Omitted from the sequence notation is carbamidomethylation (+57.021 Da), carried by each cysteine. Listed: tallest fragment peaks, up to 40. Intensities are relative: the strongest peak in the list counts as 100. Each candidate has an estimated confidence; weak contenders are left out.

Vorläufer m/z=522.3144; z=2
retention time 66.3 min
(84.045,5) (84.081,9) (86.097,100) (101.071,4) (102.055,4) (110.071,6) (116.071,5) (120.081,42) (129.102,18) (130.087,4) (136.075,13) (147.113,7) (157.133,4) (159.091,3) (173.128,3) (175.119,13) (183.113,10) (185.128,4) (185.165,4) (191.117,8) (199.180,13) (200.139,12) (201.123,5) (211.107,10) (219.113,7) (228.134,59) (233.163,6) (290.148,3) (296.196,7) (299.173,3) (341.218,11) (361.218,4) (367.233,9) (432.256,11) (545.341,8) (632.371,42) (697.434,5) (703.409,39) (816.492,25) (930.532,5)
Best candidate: LNLASLASVR - 99%
Modified residues: none; Monoisotopic mass: 1042.6135 Da; Mass error: +0.7 ppm; Matched intensity: 67%; Backbone bonds with an ion: 8 of 9; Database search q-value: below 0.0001; Order not shown by the fragments: S8-V9
Annotated peaks:
m/z 86.10: L/I immonium
m/z 228.13: b2
m/z 632.37: y6
m/z 703.41: y7
m/z 816.49: y8
m/z 175.12: y1
m/z 200.14: a2
m/z 432.26: y4
m/z 341.22: b3
m/z 183.11: internal-SL-H2O
m/z 211.11: b2-NH3
m/z 545.34: y5
m/z 201.12: internal-SL
m/z 930.53: y9
m/z 361.22: y3
m/z 185.13: internal-LA
m/z 157.13: internal-LA-CO
m/z 173.13: internal-SL-CO
m/z 299.17: internal-NLA

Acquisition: Sample: Nasonia vitripennis. Digestion protease: trypsin. Mass spectrometer: Q Exactive HF.